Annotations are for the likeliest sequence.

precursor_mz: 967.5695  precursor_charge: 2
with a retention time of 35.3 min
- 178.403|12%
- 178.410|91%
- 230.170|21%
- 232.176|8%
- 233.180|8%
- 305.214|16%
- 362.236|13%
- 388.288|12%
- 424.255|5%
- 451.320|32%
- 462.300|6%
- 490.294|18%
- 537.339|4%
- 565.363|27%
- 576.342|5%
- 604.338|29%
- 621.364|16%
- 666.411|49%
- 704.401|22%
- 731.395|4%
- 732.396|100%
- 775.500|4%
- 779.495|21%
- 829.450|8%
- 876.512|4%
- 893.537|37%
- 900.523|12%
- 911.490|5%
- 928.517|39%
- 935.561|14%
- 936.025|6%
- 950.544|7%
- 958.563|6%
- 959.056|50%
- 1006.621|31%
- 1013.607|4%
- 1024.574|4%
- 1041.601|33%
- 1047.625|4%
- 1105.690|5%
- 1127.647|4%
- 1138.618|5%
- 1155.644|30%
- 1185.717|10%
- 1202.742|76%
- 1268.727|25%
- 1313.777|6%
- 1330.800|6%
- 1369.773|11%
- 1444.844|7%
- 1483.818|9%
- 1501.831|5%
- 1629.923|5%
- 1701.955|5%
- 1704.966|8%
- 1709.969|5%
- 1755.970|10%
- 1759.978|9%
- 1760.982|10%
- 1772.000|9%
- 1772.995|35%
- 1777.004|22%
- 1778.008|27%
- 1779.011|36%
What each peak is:
* 305.214 = whole tag
* 362.236 = b1+
* 424.255 = int(PVLN)
* 451.320 = y1+
* 462.300 = a2+
* 490.294 = b2+
* 537.339 = int(PVLNI)
* 565.363 = y2+
* 576.342 = a3+
* 604.338 = b3+
* 666.411 = y3+
* 704.401 = a4+
* 732.396 = b4+
* 779.495 = y4+
* 829.450 = b5+
* 876.512 = y5-NH3+
* 893.537 = y5+
* 900.523 = a6+
* 911.490 = b6-NH3+
* 928.517 = b6+
* 958.563 = precursor-H2O++
* 959.056 = precursor-NH3++
* 1006.621 = y6+
* 1013.607 = a7+
* 1024.574 = b7-NH3+
* 1041.601 = b7+
* 1105.690 = y7+
* 1127.647 = a8+
* 1138.618 = b8-NH3+
* 1155.644 = b8+
* 1185.717 = y8-NH3+
* 1202.742 = y8+
* 1268.727 = b9+
* 1313.777 = y9-NH3+
* 1330.800 = y9+
* 1369.773 = b10+
* 1444.844 = y10+
* 1483.818 = b11+
Rank 1: [TMTpro]-GQNQPVLNITNK[TMTpro]
Confidence: firm
Calculated monoisotopic mass: 1933.1242 Da
Error: +0.1 ppm
Explained intensity: 66%
Backbone bonds with an ion: 11 of 11
Protein match: Carbamoyl-phosphate synthase [ammonia], mitochondrial (CPS1, P31327)
Location: 317-328
Species: Homo sapiens
Precursor neutral mass: 1933.124 Da

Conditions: The sample was obtained from Homo sapiens. Recorded for this sample: strain: HCT116; material: cell lysate; extract: soluble fraction after 48-58 °C heat gradient; multiplexed treatments: water control, O-acetyl-ADP-ribose, ADP-ribose, nicotinamide, NAD, AMP (1 mM each). Peptides were produced with trypsin as the protease. Note that the data were acquired on Orbitrap Fusion Lumos with HCD fragmentation.